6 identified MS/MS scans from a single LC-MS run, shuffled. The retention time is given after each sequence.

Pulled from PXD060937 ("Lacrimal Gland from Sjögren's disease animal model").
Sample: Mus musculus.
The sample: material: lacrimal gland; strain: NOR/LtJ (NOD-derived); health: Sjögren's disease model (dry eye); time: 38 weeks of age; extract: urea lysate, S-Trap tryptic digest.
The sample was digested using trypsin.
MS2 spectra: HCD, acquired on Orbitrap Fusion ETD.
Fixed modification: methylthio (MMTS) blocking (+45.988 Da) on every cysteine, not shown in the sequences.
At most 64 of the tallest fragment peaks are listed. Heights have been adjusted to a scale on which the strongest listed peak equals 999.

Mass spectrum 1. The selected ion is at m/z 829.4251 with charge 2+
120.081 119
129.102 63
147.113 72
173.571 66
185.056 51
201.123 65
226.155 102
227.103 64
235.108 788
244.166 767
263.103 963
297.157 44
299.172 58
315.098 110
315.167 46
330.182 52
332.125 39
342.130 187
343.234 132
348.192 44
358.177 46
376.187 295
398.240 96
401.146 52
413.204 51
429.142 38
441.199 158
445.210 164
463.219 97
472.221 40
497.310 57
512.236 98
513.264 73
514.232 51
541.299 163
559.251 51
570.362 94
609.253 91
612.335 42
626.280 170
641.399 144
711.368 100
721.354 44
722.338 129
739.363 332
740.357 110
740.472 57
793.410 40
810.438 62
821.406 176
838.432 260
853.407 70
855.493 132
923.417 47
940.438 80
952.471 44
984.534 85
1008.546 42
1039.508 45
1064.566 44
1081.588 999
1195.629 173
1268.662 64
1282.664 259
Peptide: DFLSNPEDVANLVPK [high, 99%]
Matched peaks: 147.113 y1, 244.166 y2, 343.234 y3, 570.362 y5, 641.399 y6, 740.472 y7, 855.493 y8, 984.534 y9, 1081.588 y10, 541.299 y10++, 1195.629 y11, 1282.664 y12, 263.103 b2, 376.187 b3, 463.219 b4, 129.102 y1-H2O, 226.155 y2-H2O, 1064.566 y10-NH3, 358.177 b3-H2O, 445.210 b4-H2O, 559.251 b5-H2O, 235.108 a2, 348.192 a3, 201.123 int(LS), 227.103 int(PE), 297.157 int(LSN-H2O), 299.172 int(ANL), 315.167 int(LSN), 342.130 int(PED), 398.240 int(VANL), 441.199 int(PEDV), 512.236 int(PEDVA), 626.280 int(PEDVAN), 120.081 imm. F
RT (min): 82.0

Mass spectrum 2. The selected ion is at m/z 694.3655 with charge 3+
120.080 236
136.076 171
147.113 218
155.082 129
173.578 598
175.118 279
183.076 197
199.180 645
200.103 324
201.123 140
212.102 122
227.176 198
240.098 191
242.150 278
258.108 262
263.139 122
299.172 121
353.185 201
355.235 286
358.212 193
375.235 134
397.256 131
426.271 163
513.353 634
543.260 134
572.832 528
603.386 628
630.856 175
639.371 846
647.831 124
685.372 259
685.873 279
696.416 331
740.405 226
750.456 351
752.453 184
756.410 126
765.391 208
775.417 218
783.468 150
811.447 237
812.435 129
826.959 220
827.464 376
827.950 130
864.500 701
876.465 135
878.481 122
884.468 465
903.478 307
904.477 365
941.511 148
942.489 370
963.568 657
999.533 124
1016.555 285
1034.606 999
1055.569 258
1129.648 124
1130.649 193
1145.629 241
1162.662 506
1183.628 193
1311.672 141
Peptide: AQQEITVQQLMAHLDSIR [high, 99%]
Matched peaks: 175.118 y1, 375.235 y3, 740.405 y6, 811.447 y7, 942.489 y8, 1055.569 y9, 1183.628 y10, 1311.672 y11, 756.410 y13++, 941.511 y16++, 200.103 b2, 358.212 y3-NH3, 647.831 y11-NH3++, 183.076 b2-NH3
Likely co-fragmented peptide: ILQAVNFPFLVK [z=2] - 147.113 y1, 227.176 b2, 355.235 b3, 426.271 b4, 603.386 y5, 750.456 y6, 864.500 y7, 963.568 y8, 1034.606 y9, 1162.662 y10
RT (min): 79.0

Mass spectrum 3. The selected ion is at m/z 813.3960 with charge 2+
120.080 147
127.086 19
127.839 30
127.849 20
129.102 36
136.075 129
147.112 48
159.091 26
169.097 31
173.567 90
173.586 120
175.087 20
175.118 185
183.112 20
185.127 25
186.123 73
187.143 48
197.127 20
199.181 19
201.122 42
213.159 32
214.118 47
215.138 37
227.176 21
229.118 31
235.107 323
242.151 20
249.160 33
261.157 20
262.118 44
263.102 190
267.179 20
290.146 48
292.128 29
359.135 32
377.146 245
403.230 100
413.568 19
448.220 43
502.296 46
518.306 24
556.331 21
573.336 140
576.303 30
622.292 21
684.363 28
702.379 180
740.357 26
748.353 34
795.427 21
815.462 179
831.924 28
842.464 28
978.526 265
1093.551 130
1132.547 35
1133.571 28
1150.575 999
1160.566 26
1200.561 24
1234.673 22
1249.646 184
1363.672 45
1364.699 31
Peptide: DFNVGDYIEAVLDR [high, 99%]
Matched peaks: 175.118 y1, 290.146 y2, 403.230 y3, 502.296 y4, 573.336 y5, 702.379 y6, 815.462 y7, 978.526 y8, 1093.551 y9, 1150.575 y10, 1249.646 y11, 263.102 b2, 377.146 b3, 684.363 y6-H2O, 359.135 b3-H2O, 235.107 a2, 186.123 int(NV-CO), 201.122 int(LD-CO), 213.159 int(VL), 214.118 int(NV), 229.118 int(LD), 262.118 int(FN), 120.080 imm. F, 136.075 imm. Y
RT (min): 105.3

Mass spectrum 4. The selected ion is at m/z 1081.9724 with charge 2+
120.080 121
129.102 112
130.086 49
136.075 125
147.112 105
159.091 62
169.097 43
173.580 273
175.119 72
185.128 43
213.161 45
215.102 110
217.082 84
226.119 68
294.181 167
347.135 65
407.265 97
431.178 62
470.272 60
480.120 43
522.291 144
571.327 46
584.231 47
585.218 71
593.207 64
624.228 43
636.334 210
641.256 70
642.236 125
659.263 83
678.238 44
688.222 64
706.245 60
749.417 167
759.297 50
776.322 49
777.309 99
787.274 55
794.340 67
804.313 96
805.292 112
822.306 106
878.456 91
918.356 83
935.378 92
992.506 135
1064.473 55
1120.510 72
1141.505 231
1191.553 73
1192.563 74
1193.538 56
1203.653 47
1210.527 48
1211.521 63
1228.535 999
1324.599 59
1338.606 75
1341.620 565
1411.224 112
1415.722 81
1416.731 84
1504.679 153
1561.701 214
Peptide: VDTDGNGYISCNELNDLFK [high, 99%]
Matched peaks: 147.112 y1, 294.181 y2, 407.265 y3, 522.291 y4, 636.334 y5, 749.417 y6, 878.456 y7, 992.506 y8, 1141.505 y9, 1228.535 y10, 1341.620 y11, 1504.679 y12, 1561.701 y13, 215.102 b2, 431.178 b4, 659.263 b7, 129.102 y1-H2O, 130.086 y1-NH3, 1210.527 y10-H2O, 1324.599 y11-NH3, 584.231 b6-H2O, 585.218 b6-NH3, 641.256 b7-H2O, 642.236 b7-NH3, 804.313 b8-H2O, 805.292 b8-NH3, 217.082 int(DT), 480.120 int(SCNE), 120.080 imm. F, 136.075 imm. Y, 1211.521 y10-H2O M+1
RT (min): 91.8

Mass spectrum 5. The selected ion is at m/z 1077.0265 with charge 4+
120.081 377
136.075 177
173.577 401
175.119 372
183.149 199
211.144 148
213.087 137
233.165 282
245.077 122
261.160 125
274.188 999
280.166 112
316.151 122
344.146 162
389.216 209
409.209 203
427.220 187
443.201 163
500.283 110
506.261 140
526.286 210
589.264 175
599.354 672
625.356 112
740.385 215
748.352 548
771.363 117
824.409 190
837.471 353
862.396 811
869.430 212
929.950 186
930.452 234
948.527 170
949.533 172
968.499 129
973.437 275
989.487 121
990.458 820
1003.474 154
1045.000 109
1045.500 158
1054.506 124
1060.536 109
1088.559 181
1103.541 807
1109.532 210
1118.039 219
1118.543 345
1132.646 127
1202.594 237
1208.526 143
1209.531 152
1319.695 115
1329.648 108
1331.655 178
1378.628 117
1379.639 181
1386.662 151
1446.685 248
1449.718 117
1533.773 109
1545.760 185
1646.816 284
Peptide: FLGPEIFFHPEFANPDFTQPISEVVDEVIQNCPIDVR [high, 99%]
Matched peaks: 175.119 y1, 274.188 y2, 389.216 y3, 599.354 y5, 748.352 y6, 862.396 y7, 990.458 y8, 1103.541 y9, 1202.594 y10, 1331.655 y11, 1446.685 y12, 1545.760 y13, 1386.662 y36+++, 261.160 b2, 1088.559 b9, 1646.816 b14, 929.950 b16++, 1003.474 b17++, 1118.039 b19++, 973.437 y8-NH3, 1378.628 y24-NH3++, 1045.000 b18-H2O++, 1045.500 b18-NH3++, 1109.532 b19-NH3++, 233.165 a2, 183.149 int(PI-CO), 211.144 int(PI), 213.087 int(PD), 245.077 int(DE), 316.151 int(SEV), 344.146 int(VDE), 427.220 int(PISE), 589.264 int(PDFTQ), 625.356 int(PISEVV), 120.081 imm. F, 930.452 b16++ M+1, 1118.543 b19++ M+1
RT (min): 130.1

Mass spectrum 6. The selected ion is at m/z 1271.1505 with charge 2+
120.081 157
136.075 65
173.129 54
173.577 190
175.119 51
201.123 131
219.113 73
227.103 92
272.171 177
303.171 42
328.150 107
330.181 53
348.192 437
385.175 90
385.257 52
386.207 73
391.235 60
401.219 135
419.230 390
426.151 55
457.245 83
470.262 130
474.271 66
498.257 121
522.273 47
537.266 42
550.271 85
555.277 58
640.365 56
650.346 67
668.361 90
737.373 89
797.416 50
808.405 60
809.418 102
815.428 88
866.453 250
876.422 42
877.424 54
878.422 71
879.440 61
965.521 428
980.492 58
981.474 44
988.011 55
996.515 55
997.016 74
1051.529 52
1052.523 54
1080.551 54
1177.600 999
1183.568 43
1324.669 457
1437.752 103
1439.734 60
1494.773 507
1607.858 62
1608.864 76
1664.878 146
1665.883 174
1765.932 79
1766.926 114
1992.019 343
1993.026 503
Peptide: SLFAMPETGIGLFPDVGGGYFLPR [high, 99%]
Matched peaks: 175.119 y1, 272.171 y2, 385.257 y3, 866.453 y8, 965.521 y9, 1080.551 y10, 1177.600 y11, 1324.669 y12, 1437.752 y13, 1494.773 y14, 1607.858 y15, 1664.878 y16, 1765.932 y17, 1992.019 y19, 996.515 y19++, 201.123 b2, 348.192 b3, 419.230 b4, 550.271 b5, 330.181 b3-H2O, 401.219 b4-H2O, 173.129 a2, 391.235 a4, 522.273 a5, 219.113 int(FA), 227.103 int(PE), 328.150 int(PET), 385.175 int(PETG), 498.257 int(PETGI), 555.277 int(PETGIG), 120.081 imm. F, 136.075 imm. Y, 997.016 y19++ M+1, 1608.864 y15 M+1, 1665.883 y16 M+1, 1766.926 y17 M+1, 1993.026 y19 M+1
Likely co-fragmented peptide: LCYVALDFEQEMATAASSSSLEK [z=2] - 426.151 b3, 737.373 y7, 808.405 y8, 879.440 y9, 980.492 y10, 1051.529 y11
RT (min): 104.3